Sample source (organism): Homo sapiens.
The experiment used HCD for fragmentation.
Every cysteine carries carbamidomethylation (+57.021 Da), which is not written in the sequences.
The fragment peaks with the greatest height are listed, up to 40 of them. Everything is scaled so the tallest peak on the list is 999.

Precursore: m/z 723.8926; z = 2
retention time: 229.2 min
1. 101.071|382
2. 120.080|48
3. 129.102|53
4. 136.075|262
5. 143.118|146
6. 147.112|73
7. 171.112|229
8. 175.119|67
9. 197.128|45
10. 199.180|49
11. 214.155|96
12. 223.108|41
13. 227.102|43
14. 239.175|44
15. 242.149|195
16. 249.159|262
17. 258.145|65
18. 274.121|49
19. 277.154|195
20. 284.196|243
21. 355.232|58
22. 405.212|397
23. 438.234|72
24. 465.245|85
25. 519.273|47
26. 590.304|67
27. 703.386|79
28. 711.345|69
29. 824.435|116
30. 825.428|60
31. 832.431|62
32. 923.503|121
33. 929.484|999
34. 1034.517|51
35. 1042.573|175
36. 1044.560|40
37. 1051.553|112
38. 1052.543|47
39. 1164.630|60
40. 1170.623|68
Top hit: YLQLPELAALCR (prob. 99%)
Mods: only the fixed ones
Theoretical neutral mass: 1445.7701 Da
Intensity explained: 67%
Backbone bonds with an ion: 8 of 11
Taxon: Homo sapiens
Observed mass: 1445.771 Da
Ions assigned: [(101.07, "immonium Q"), (136.08, "immonium Y"), (175.12, "y(1)+"), (214.16, "internal LQ-CO"), (227.10, "internal PE"), (242.15, "internal LQ"), (249.16, "a(2)+"), (274.12, "internal LC"), (277.15, "b(2)+"), (355.23, "internal LQL"), (405.21, "b(3)+"), (465.25, "y(8)++"), (519.27, "y(4)+"), (590.30, "y(5)+"), (703.39, "y(6)+"), (832.43, "y(7)+"), (929.48, "y(8)+"), (1042.57, "y(9)+"), (1170.62, "y(10)+")]
Looks chimeric with: AVLLQVICLYQK/2 at m/z 724.42, with y(1)+ 147.11, b(2)+ 171.11, b(3)+ 284.20, y(3)+ 438.23, y(5)+ 711.35, y(6)+ 824.44, y(7)+ 923.50, y(8)+ 1051.55